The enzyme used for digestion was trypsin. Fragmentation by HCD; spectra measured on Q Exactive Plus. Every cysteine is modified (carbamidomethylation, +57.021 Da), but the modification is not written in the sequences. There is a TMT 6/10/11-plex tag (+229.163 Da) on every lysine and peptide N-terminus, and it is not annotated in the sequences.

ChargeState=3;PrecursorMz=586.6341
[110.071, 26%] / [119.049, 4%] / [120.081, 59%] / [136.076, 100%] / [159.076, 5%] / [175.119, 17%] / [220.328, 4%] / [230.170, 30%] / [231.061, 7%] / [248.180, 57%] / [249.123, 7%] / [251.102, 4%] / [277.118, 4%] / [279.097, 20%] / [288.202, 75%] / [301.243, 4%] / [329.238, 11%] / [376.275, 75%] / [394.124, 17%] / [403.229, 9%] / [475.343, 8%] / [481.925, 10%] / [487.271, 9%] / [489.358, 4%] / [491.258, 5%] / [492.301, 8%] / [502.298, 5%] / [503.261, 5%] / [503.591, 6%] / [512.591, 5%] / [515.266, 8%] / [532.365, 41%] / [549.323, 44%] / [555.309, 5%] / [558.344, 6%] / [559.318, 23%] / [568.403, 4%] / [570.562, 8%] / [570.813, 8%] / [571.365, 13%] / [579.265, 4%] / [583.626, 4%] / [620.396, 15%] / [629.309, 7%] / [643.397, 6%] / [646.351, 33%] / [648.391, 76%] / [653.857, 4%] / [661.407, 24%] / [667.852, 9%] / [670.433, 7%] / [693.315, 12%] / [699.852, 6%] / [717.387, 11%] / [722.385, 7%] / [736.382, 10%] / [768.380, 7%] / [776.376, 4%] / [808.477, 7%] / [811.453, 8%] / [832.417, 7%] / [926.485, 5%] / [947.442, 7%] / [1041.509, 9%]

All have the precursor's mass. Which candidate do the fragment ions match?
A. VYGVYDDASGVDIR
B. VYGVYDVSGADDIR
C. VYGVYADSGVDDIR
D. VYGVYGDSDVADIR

Choose A, VYGVYDDASGVDIR.

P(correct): 99%
Fragment assignments: 175.119 y1, 288.202 y2, 403.229 y3, 502.298 y4, 559.318 y5, 646.351 y6, 717.387 y7, 832.417 y8, 947.442 y9, 329.238 b1, 492.301 b2, 549.323 b3, 648.391 b4, 811.453 b5, 926.485 b6, 1041.509 b7, 301.243 a1, 620.396 a4, 159.076 internal-AS, 231.061 internal-DD, 251.102 internal-YD-CO, 279.097 internal-YD, 394.124 internal-YDD, 136.076 immonium Y, 230.170 intact tag